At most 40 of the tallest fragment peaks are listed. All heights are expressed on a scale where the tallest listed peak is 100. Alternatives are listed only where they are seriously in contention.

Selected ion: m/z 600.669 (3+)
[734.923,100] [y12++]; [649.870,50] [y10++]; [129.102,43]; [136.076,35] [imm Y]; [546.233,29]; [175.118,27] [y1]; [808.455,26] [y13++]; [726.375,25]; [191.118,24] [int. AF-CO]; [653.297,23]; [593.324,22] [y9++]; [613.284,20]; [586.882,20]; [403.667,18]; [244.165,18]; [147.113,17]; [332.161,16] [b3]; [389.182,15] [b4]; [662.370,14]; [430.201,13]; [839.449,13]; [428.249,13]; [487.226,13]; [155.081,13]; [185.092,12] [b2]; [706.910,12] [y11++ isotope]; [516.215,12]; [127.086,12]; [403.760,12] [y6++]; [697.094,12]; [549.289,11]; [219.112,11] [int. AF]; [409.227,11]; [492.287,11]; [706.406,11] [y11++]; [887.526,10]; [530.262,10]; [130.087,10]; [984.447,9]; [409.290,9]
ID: (ac)-AAFGILSYEHRPLKR
ID confidence: near certain
Molecular formula: C83H130N24O21; Theoretical neutral mass: 1798.9842 Da; Intensity explained: 48%; Backbone bonds with an ion: 7 of 14; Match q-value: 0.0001; Protein: Mediator of RNA polymerase II transcription subunit 12 (Med12, A2AGH6); Taxon: Mus musculus; Neutral mass: 1798.985 Da; Residues whose order the peaks leave open: A1-A2, S7-E9, H10-K14

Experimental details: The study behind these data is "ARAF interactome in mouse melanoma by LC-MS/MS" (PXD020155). Sample organism: Mus musculus. Sample details: strain: NRAS-mutated mouse melanoma cells; material: cultured melanoma cells; medium: HAM F-12 with 10% fetal bovine serum; extract: anti-ARAF immunoprecipitation, on-bead tryptic digest. Peptides were produced with trypsin as the protease. The fragmentation method was HCD, and the measurements were made on Q Exactive HF-X.